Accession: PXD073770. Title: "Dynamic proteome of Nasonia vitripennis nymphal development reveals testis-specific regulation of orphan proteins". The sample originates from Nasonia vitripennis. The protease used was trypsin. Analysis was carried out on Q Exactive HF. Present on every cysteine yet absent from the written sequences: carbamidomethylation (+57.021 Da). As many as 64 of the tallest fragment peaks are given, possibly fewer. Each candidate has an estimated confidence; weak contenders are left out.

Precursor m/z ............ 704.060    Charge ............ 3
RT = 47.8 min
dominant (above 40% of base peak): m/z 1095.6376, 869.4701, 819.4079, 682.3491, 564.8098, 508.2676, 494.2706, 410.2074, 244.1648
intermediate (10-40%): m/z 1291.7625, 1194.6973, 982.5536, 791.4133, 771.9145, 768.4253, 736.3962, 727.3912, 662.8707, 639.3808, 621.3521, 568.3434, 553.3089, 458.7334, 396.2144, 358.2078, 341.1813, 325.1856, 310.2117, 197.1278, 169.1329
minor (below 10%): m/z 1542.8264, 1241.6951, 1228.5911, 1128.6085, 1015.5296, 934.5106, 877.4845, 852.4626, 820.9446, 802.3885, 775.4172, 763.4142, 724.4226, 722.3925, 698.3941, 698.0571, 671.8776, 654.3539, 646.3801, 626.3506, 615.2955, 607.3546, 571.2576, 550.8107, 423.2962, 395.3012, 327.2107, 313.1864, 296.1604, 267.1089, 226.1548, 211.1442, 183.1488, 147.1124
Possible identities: {"QRGELAITLLVHYKDEPK": 0.90}
PTMs: none; Molecular formula: C95H156N26O28; Calculated mass: 2109.1582 Da; Explained intensity: 40%; Backbone bonds with an ion: 7 of 17; Precursor neutral mass: 2109.158 Da; Residues the ladder does not order: Q1-I7, H12-E16
Peak labels: 147.1124 [y1]; 244.1648 [y2]; 458.7334 [y7++]; 1015.5296 [y8]; 508.2676 [y8++]; 1128.6085 [y9]; 564.8098 [y9++]; 1241.6951 [y10]; 621.3521 [y10++]; 671.8776 [y11++]; 768.4253 [b7]; 869.4701 [b8]; 982.5536 [b9]; 1095.6376 [b10]; 1194.6973 [b11]; 226.1548 [y2-H2O]; 662.8707 [y11-H2O++]; 852.4626 [b8-NH3]; 698.0571 [parent-H2O+++]; 698.3941 [parent-NH3+++]